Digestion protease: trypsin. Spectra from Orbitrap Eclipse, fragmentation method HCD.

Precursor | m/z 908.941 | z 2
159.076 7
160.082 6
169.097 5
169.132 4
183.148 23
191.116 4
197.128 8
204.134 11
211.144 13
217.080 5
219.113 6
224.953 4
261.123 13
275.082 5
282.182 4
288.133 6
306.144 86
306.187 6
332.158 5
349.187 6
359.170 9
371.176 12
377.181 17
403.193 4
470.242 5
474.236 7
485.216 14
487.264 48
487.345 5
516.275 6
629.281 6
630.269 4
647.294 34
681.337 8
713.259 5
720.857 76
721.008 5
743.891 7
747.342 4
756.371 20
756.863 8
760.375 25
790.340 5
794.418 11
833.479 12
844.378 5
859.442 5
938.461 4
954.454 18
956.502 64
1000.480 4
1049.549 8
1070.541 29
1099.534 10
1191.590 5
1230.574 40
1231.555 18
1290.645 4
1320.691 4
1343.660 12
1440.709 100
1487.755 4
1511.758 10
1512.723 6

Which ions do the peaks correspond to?
1440.71 (y12), 306.14 (b3), 720.86 (y12²⁺), 956.50 (y8), 487.26 (y4), 1230.57 (y10), 647.29 (y5), 1070.54 (y9), 760.38 (y6), 183.15 (int(PI-CO)), 756.37 (y13²⁺), 377.18 (b4), 485.22 (int(PIC[Carbamidomethyl]N)), 211.14 (int(PI)), 1343.66 (y11), 371.18 (int(PIC[Carbamidomethyl])), 204.13 (y2), 1511.76 (y13), 359.17 (b4-H2O), 681.34 (int(PIC[Carbamidomethyl]NPV)), 197.13 (int(PV)), 159.08 (b2), 474.24 (b5), 219.11 (int(AF)), 288.13 (b3-H2O), 349.19 (a4), 275.08 (int(C[Carbamidomethyl]N)), 169.10 (int(AP)), 859.44 (y7), 470.24 (y4-NH3), 191.12 (int(AF-CO)), 747.34 (b7), 282.18 (int(API)), 169.13 (int(PV-CO)), 630.27 (y5-NH3)

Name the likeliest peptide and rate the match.
SAFAPIC[Carbamidomethyl]NPVLC[Carbamidomethyl]PWGK [secure]

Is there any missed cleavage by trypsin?
None were missed.

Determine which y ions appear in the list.
y2, y4, y5, y6, y7, y8, y9, y10, y11, y12 and y13.

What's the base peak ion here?
Assignment for m/z 1440.709: y12, i.e. the last 12 residues (PICNPVLCPWGK), charge 1+.

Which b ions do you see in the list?
b2, b3, b4, b5 and b7.